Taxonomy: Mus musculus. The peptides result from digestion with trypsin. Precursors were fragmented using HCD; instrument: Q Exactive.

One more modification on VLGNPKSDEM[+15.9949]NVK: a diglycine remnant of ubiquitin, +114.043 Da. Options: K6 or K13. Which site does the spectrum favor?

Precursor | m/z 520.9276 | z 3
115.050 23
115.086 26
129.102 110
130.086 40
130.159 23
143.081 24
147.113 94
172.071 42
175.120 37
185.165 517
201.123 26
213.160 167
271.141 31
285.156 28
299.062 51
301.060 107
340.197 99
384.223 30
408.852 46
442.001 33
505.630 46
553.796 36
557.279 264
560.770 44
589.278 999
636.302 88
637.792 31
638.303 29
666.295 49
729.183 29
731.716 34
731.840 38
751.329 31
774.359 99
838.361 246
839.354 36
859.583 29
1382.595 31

Position of the modification: K6. Written out: VLGNPK[+114.0429]SDEM[+15.9949]NVK. Looking at y1 at 147.113, y5 at 636.302 and y7 at 838.361, the match is with K6, not with K13.

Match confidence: firm
Assignments:
589.278	y9²⁺
185.165	a2
557.279	y9-CH4SO²⁺
838.361	y7
213.160	b2
129.102	y1-H2O
340.197	internal-PK[+114.0429]
774.359	y7-CH4SO
147.113	y1
636.302	y5
666.295	y11-NH3²⁺
172.071	internal-GN
130.086	y1-NH3
751.329	y6
637.792	y10-NH3²⁺
384.223	b4
285.156	internal-LGN